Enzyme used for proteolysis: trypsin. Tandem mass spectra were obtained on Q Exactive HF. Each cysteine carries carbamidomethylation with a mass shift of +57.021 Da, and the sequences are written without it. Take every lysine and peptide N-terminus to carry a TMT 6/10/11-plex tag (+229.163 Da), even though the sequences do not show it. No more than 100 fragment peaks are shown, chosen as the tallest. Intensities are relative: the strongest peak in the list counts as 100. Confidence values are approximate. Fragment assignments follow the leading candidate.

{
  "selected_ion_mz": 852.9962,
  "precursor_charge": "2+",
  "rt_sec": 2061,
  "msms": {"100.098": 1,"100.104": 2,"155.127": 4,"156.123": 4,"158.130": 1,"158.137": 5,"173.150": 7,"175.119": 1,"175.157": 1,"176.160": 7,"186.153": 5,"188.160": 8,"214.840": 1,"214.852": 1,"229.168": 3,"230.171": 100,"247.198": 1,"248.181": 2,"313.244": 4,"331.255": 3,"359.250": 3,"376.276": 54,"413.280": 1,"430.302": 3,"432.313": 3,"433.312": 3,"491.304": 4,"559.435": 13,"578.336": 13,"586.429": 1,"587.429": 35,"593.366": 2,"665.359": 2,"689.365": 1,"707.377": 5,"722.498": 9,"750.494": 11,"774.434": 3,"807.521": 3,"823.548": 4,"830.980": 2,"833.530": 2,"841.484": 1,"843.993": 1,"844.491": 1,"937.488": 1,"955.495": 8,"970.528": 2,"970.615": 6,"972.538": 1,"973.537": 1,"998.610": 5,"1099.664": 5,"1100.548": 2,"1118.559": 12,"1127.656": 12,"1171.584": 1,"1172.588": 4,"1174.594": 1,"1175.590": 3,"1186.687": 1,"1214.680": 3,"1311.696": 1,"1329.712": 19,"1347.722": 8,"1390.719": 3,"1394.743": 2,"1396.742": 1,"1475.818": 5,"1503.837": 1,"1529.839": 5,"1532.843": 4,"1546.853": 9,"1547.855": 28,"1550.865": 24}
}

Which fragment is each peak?
- 376.276: y1
- 491.304: y2
- 578.336: y3
- 707.377: y4
- 955.495: y6
- 1118.559: y7
- 587.429: b1
- 750.494: b2
- 998.610: b4
- 1127.656: b5
- 1214.680: b6
- 1329.712: b7
- 665.359: b7(2+)
- 359.250: y1-17
- 689.365: y4-18
- 937.488: y6-18
- 1100.548: y7-18
- 833.530: b3-18
- 1311.696: b7-18
- 559.435: a1
- 722.498: a2
- 823.548: a3
- 970.615: a4
- 1099.664: a5
- 1186.687: a6
- 843.993: precursor-18(2+)
- 230.171: cleaved tag
- 844.491: precursor-18(2+) isotope

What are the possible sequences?
KYTFESDK
Match probability: 99%

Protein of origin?
Titin (Ttn, A2ASS6), residues 33526 to 33533.

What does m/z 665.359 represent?
At m/z 665.359: b7(2+), corresponding to the first 7 residues (KYTFESD), charge 2+.

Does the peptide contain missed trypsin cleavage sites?
The sequence shows 1: after K1.